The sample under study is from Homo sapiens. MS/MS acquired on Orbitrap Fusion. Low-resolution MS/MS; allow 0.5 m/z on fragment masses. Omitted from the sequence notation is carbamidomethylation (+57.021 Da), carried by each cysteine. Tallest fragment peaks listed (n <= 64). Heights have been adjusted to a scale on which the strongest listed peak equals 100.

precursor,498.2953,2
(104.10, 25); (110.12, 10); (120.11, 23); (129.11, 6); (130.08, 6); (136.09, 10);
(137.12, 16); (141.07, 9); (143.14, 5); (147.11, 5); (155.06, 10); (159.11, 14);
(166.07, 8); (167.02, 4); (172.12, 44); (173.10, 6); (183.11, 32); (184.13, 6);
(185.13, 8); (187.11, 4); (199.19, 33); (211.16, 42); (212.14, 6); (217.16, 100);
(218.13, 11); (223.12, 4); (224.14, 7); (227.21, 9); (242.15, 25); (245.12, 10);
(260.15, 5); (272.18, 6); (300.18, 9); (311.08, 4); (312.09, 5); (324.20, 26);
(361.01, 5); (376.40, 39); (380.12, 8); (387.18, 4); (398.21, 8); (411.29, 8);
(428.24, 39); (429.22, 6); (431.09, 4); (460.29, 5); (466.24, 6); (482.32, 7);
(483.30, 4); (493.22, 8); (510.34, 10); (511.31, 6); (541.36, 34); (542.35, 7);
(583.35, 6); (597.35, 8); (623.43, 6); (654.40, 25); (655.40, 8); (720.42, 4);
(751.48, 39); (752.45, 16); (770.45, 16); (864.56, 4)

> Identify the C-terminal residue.
Lysine (K).

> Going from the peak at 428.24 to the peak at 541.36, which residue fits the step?
gap=113.12; residue=leucine or isoleucine (L/I); residue mass=113.08

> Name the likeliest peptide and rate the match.
MLPLIWSK(+8) - 0.99

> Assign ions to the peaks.
155.06 -> y1 +K(+8); 242.15 -> y2 +S; 428.24 -> y3 +W; 541.36 -> y4 +I; 654.40 -> y5 +L; 751.48 -> y6 +P; 376.40 -> y6 2+; 864.56 -> y7 +L; 245.12 -> b2 +ML; 137.12 -> y1-H2O; 224.14 -> y2-H2O; 411.29 -> y3-NH3; 227.21 -> b2-H2O; 324.20 -> b3-H2O; 217.16 -> a2; 159.11 -> imm(W); 429.22 -> y3 M+1; 542.35 -> y4 M+1; 655.40 -> y5 M+1; 752.45 -> y6 M+1

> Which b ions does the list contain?
b2.

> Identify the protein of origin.
Condensin complex subunit 1 (NCAPD2, Q15021), residues 678 to 685.